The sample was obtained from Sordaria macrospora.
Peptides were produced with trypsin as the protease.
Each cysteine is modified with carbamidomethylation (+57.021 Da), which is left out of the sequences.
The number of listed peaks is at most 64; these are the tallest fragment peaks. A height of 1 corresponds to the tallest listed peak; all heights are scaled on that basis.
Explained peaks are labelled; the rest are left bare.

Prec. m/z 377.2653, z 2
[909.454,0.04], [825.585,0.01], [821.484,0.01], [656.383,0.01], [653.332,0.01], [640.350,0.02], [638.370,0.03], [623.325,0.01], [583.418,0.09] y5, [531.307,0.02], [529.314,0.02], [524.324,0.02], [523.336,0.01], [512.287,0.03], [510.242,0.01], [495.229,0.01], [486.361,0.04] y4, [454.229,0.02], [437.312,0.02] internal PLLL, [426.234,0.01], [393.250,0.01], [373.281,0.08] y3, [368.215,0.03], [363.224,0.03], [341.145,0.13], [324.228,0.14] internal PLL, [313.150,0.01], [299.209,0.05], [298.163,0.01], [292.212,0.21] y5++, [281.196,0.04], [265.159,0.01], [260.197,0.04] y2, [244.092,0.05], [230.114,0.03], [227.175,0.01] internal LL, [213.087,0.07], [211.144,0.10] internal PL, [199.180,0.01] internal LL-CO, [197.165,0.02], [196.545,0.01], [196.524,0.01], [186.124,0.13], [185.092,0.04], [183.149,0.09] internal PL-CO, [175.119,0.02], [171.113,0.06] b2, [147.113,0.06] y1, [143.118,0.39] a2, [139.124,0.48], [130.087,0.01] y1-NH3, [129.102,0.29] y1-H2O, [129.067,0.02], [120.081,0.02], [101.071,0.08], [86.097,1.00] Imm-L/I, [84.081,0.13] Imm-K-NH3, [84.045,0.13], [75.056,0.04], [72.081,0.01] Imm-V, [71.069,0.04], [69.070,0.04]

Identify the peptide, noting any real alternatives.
{"VAPLLLK": "very strong, 98%"}